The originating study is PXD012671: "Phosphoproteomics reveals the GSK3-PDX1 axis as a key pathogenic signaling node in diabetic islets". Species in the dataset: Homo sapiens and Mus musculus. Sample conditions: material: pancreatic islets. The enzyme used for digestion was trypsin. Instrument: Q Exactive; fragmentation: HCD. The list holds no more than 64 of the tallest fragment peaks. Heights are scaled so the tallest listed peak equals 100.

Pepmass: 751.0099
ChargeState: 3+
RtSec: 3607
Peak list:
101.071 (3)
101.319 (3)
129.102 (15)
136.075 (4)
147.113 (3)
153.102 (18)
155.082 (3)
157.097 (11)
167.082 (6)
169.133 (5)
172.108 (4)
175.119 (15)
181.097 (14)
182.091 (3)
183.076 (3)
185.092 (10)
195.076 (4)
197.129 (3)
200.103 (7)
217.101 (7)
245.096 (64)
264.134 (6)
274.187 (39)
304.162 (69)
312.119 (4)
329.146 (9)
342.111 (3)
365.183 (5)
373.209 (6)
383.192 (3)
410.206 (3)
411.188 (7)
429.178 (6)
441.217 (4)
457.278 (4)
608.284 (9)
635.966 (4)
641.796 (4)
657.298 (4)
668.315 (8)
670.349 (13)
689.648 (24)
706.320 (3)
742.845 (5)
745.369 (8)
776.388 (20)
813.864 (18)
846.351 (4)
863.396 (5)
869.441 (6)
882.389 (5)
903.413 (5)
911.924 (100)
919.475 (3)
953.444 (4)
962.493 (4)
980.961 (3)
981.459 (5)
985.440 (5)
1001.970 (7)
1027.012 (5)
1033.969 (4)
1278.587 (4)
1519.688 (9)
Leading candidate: PSPM(ox)PVSQEC(cam)FETLRGDER, 99%
Error: +1.5 ppm | Bonds covered: 9 of 18 | Species: Homo sapiens | Order not fixed by the main ion series: P1-S2, S7-Q8, C10-D17
Peak annotations: 175.12 y1, 304.16 y2, 641.80 y10++, 706.32 y11++, 813.86 y13++, 863.40 y14++, 911.92 y15++, 985.44 y16++, 657.30 y16+++, 1033.97 y17++, 689.65 y17+++, 185.09 b2, 429.18 b4, 903.41 y15-NH3++, 953.44 y16-CH4SO++, 1001.97 y17-CH4SO++, 167.08 b2-H2O, 264.13 b3-H2O, 365.18 b4-CH4SO, 157.10 a2, 441.22 int PM(ox)PV, 101.07 imm. Q